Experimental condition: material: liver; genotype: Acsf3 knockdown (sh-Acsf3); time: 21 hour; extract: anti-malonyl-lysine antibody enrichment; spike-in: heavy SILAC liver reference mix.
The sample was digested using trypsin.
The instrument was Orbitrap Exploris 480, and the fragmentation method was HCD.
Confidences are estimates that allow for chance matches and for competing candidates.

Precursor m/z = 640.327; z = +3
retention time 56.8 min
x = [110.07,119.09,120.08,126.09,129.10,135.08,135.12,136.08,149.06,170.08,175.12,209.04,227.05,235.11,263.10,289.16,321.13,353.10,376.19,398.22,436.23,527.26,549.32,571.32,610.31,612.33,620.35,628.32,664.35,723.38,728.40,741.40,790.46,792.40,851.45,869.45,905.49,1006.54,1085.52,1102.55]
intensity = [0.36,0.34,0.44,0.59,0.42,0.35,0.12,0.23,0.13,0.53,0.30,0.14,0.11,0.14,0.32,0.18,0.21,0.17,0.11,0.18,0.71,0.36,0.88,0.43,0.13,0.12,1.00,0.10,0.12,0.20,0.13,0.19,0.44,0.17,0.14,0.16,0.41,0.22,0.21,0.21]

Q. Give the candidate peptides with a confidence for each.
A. IFHELTQTDK[+86.0004]ALFNR
Estimated confidence: 99%

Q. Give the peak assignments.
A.
ion	m/z
y1	175.12
y2	289.16
y3	436.23
y4	549.32
y5	620.35
b3	398.22
b4	527.26
b6	741.40
b7	869.45
b9	1085.52
b6-18	723.38
b7-18	851.45
Imm-H	110.07
Imm-F	120.08

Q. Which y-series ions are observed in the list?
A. y1, y2, y3, y4 and y5.

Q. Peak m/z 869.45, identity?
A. Peak at m/z 869.45, assigned b7: the first 7 residues (IFHELTQ), charge 1+.

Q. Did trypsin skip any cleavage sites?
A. None were missed.

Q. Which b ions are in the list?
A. b3, b4, b6, b7 and b9.